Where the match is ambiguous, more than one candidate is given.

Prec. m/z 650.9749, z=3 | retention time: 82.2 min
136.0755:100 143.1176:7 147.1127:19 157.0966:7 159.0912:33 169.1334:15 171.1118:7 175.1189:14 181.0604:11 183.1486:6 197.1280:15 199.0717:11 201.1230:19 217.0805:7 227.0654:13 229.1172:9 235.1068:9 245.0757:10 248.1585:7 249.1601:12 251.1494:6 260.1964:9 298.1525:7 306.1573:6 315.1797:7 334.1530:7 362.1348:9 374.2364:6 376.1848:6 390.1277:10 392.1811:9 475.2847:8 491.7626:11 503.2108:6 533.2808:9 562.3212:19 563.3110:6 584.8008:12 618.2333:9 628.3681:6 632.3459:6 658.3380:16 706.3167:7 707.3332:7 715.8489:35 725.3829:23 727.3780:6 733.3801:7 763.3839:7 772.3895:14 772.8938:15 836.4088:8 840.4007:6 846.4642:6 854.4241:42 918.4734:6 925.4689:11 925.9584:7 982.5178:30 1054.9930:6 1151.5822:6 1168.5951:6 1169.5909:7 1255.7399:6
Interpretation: EDYLDFWKEYSTNIK (firm)
Modified residues: none | Calculated mass: 1949.9047 Da | Error: -0.9 ppm | Share of listed intensity explained: 70% | Cleavages seen: 13 of 14 | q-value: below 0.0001 | Residues whose order the peaks leave open: E1-D2
Assigned peaks:
immonium Y 136.08
y_7 854.42
y_11++ 715.85
immonium W 159.09
y_8 982.52
y_6 725.38
y_5 562.32
y_1 147.11
int(LD-CO) 201.12
y_10++ 658.34
y_12++ isotope 772.89
y_12++ 772.39
b_2-H2O 227.07
y_9++ 584.80
y_8++ 491.76
b_3-H2O 390.13
b_2 245.08
int(LD) 229.12
y_2 260.20
b_5-H2O 618.23
int(DYL) 392.18
y_7-H2O 836.41
y_4 475.28
int(FW) 334.15
y_12-H2O++ 763.38
y_11-NH3++ 707.33
a_2 217.08
int(WK) 315.18
y_9 isotope 1169.59
y_9 1168.60
int(FW-CO) 306.16
int(LDF) 376.18
y_9-NH3 1151.58
b_4-H2O 503.21
y_3 374.24

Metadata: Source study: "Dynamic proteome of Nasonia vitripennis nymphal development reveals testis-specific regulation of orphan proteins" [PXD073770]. This one is from Nasonia vitripennis. Protease used: trypsin. The instrument in this experiment was Q Exactive HF.